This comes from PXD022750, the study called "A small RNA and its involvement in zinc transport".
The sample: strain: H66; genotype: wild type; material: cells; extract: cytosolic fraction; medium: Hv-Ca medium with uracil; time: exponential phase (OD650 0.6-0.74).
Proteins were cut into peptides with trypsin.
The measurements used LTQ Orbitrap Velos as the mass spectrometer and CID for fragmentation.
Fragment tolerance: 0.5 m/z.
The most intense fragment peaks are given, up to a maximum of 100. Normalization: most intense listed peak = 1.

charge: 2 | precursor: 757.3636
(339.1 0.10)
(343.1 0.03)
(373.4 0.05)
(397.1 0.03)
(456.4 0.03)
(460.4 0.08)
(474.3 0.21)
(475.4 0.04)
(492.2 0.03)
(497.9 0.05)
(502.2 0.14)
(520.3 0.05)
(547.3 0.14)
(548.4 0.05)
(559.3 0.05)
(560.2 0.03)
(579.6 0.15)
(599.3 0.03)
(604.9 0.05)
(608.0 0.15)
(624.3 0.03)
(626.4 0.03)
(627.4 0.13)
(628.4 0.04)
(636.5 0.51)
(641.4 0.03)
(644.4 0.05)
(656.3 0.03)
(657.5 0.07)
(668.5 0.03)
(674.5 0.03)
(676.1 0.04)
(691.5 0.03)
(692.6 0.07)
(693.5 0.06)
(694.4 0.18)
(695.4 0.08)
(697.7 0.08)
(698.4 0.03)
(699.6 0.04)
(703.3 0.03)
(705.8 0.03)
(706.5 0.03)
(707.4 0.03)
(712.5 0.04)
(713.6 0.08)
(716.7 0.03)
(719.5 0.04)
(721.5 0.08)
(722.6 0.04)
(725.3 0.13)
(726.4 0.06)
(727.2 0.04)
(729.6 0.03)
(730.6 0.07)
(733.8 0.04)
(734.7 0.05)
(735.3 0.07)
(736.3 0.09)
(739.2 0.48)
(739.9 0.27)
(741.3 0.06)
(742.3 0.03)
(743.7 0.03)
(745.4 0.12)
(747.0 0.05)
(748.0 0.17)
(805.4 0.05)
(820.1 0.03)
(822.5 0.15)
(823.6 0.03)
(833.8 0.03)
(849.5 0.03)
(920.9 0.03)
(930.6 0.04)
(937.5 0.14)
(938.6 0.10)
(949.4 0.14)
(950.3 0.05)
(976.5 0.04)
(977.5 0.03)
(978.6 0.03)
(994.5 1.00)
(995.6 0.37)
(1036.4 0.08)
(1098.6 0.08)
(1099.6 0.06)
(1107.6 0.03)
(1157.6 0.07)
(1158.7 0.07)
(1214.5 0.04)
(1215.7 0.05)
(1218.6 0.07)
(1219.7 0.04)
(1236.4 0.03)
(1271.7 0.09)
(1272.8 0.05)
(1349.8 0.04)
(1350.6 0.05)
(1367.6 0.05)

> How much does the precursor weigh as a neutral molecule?
First m/z − 1.00728, then × 2: 1512.713 Da.

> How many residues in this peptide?
14 residues.

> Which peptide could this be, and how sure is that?
ELGGYGDQM(ox)SSLLK
Assignment confidence: 99%

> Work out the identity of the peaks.
b(4)-H2O+ (339.1), y(3)+ (373.4), y(4)+ (460.4), a(5)+ (492.2), b(5)-H2O+ (502.2), b(5)+ (520.3), y(5)+ (547.3), y(5)+ isotope (548.4), b(6)-H2O+ (559.3), y(10)++ (579.6), y(11)++ (608.0), y(12)-H2O++ (627.4), y(12)++ (636.5), y(6)+ (694.4), y(6)+ isotope (695.4), y(7)-NH3+ (805.4), y(7)+ (822.5), y(7)+ isotope (823.6), y(8)+ (937.5), b(9)-H2O+ (949.4), y(9)-H2O+ (976.5), y(9)+ (994.5), y(9)+ isotope (995.6), b(10)-H2O+ (1036.4), y(10)+ (1157.6), y(12)+ (1271.7), y(12)+ isotope (1272.8), b(13)-NH3+ (1350.6)

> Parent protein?
2-oxoglutarate synthase subunit KorA (FQA18_12820, A0A558G938), residues 580 to 593 (shared; other genes: 2).

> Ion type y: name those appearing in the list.
y3, y4, y5, y6, y7, y8, y9, y10, y11 and y12.

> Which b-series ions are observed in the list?
b5.

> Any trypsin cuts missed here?
Count: 0.